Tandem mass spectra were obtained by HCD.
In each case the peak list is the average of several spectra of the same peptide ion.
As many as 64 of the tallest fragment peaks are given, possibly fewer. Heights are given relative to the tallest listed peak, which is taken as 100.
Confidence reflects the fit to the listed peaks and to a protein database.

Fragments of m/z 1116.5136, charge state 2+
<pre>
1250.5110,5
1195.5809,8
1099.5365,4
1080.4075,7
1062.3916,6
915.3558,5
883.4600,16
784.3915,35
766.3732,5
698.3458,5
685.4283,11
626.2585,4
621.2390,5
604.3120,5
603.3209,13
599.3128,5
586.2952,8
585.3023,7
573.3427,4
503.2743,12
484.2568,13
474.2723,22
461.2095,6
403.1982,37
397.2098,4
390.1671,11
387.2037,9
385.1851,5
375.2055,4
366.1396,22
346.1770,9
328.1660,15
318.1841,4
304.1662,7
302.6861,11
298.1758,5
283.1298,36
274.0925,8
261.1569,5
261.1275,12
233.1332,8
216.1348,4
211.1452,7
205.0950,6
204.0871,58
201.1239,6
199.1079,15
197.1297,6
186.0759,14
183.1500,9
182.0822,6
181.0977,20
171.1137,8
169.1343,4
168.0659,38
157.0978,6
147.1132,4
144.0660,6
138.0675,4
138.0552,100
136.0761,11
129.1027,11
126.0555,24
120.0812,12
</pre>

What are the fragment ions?
120.0812 [F immonium]; 136.0761 [Y immonium]; 182.0822 [y_1]; 197.1297 [b_2-CH4SO]; 233.1332 [a_2]; 261.1275 [b_2]; 283.1298 [y_2]; 298.1758 [VPT internal]; 304.1662 [FGV internal]; 328.1660 [PTF-H2O internal]; 346.1770 [PTF internal]; 390.1671 [b_3]; 397.2098 [b_4-CH4SO]; 403.1982 [PTFG internal]; 461.2095 [b_4]; 586.2952 [y_5]; 603.3209 [PTFGVT internal]; 621.2390 [b_5]; 766.3732 [y_7-H2O]; 784.3915 [y_7]; 883.4600 [y_8]; 915.3558 [b_8-CH4SO]; 1062.3916 [b_9-H2O]; 1080.4075 [b_9]; 1250.5110 [b_11]

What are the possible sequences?
M[Oxidation]IEAC[Carbamidomethyl]DENTIGVVPTFGVTY
Chance of being right: 0.99

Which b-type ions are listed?
b2, b3, b4, b5, b9 and b11.